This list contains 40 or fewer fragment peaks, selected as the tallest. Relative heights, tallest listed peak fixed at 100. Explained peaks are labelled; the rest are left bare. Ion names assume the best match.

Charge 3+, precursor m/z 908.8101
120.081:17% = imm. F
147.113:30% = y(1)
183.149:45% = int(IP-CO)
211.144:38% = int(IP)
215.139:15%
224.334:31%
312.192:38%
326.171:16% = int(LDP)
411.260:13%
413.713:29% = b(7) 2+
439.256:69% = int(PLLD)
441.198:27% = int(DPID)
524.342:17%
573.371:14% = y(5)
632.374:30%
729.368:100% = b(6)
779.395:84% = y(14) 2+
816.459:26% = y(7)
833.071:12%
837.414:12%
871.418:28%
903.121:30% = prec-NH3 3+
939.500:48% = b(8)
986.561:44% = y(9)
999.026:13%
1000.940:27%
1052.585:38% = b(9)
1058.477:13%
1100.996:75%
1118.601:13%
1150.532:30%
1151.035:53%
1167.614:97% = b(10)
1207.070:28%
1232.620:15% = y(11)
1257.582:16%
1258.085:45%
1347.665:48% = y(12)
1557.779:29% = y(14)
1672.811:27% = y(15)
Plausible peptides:
* [+43.0058]-RFPDGIPLLDPIDDMGIQDQGLKK	0.90
Molecular formula: C120H194N32O38S
Calculated monoisotopic mass: 2723.3953 Da
Intensity explained: 63%
Cleavages seen: 11 of 23
From protein: Exosome RNA helicase MTR4 (MTREX, P42285)
Protein positions: 769-792
Organism: Homo sapiens
Neutral mass: 2723.408 Da

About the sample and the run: The sample was prepared from Homo sapiens. Recorded for this sample: material: cells; strain: 143B.TK- and its rho0 derivative (mixed); method: SILAC labelling, Q Exactive; silac mix: rho0 cells versus parental 143B.TK- cells. The digestion used trypsin. Fragmentation method: HCD.